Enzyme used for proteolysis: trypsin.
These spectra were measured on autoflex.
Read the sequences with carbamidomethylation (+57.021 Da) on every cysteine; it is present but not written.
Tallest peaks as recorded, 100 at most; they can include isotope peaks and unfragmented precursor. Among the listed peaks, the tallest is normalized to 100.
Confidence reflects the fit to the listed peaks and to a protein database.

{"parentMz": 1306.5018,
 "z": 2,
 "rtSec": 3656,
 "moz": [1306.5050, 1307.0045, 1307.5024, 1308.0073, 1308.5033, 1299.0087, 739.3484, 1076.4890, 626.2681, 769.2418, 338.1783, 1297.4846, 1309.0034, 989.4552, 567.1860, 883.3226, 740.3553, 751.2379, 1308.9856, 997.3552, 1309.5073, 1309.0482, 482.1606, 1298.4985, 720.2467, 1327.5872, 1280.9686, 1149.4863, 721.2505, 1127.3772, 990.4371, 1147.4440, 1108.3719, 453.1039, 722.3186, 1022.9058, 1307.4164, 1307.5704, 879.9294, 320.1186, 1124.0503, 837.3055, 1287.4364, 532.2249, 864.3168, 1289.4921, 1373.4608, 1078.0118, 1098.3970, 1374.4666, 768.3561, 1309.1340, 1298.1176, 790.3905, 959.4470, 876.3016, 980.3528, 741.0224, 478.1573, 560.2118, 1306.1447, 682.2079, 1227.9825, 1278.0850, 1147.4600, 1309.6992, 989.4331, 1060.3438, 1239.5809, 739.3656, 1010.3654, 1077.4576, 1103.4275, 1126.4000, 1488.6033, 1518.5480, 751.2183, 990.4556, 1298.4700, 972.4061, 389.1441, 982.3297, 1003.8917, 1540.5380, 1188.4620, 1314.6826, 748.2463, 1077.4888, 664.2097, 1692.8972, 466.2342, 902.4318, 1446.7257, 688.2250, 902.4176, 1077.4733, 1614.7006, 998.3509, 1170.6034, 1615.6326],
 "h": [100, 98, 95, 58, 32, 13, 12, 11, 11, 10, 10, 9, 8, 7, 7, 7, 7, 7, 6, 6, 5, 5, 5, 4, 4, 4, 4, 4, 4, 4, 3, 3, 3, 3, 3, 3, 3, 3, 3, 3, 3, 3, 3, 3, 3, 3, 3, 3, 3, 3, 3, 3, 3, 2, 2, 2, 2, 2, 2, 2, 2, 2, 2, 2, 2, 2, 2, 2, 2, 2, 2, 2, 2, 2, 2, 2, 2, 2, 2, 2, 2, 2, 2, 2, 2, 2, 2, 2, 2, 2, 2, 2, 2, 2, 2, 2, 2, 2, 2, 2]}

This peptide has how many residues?
21 residues.

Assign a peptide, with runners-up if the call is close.
  DGFSCSDIDECSYSSYLCQYR: 99%

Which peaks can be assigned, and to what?
338.1783 = y2, 466.2342 = y3, 626.2681 = y4, 739.3484 = y5, 902.4176 = y6, 989.4552 = y7, 1076.4890 = y8, 1615.6326 = y12, 1103.4275 = y17++, 320.1186 = b3, 567.1860 = b5, 769.2418 = b7, 997.3552 = b9, 1126.4000 = b10, 1373.4608 = b12, 722.3186 = y5-NH3, 972.4061 = y7-NH3, 389.1441 = b4-H2O, 751.2379 = b7-H2O, 864.3168 = b8-H2O, 1108.3719 = b10-H2O, 1098.3970 = a10, 1297.4846 = parent-H2O++, 1306.5050 = parent++, 740.3553 = y5 isotope, 990.4556 = y7 isotope, 998.3509 = b9 isotope, 1077.4888 = y8 isotope, 1307.0045 = parent++ isotope, 1307.5024 = parent++ 2nd isotope, 1308.0073 = parent++ 3rd isotope, 1374.4666 = b12 isotope

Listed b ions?
b3, b5, b7, b9, b10 and b12.

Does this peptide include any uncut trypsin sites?
None were missed.

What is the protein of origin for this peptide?
EGF-containing fibulin-like extracellular matrix protein 2 (EFEMP2, O95967), residues 237 to 257.